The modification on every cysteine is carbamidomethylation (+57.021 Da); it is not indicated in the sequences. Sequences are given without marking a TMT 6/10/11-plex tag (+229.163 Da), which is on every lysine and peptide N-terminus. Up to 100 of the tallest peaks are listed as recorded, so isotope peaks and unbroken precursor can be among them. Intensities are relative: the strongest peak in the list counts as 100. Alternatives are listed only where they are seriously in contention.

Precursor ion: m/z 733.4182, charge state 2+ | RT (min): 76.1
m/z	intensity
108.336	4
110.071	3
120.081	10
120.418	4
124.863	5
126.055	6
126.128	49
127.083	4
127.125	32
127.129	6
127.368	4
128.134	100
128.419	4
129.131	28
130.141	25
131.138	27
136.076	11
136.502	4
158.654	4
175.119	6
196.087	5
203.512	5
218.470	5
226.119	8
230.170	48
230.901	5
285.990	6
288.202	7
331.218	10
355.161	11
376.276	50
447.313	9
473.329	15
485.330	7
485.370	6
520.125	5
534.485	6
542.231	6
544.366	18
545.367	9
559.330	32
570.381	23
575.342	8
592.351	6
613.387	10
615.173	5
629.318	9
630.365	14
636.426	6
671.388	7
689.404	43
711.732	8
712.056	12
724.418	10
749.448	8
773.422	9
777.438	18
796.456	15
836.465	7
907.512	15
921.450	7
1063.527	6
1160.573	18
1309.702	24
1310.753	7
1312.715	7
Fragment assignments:
mz,ion
376.276,y1 +K
592.351,y3 +SE
689.404,y4 +P
836.465,y5 +F
907.512,y6 +A
331.218,b1 +T
559.330,b3 +LD
630.365,b4 +A
777.438,b5 +F
671.388,y4-H2O
724.418,p-H2O++
120.081,Imm-F
230.170,intact tag
126.128,reporter
127.125,reporter
127.129,reporter
128.134,reporter
129.131,reporter
130.141,reporter
131.138,reporter
Rank 1: TLDAFPSEK (prob. 99%)
Chemical formula: C61[13C]8H110N12[15N]2O20
Theoretical neutral mass: 1464.8230 Da
Explained intensity: 59%
Species: Felis catus
Measured neutral mass: 1464.822 Da
Order taken from the database: L2-D3, S7-E8

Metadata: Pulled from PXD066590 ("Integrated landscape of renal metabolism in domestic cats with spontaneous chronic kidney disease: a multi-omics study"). Origin (species): Felis catus. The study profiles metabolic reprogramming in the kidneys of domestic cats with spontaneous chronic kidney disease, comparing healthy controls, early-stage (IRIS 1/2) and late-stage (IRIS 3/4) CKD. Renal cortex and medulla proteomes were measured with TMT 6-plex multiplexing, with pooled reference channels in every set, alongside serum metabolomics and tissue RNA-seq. Conditions of this sample: material: kidney medulla. Digestion: trypsin. Spectrometer: Orbitrap Fusion Lumos.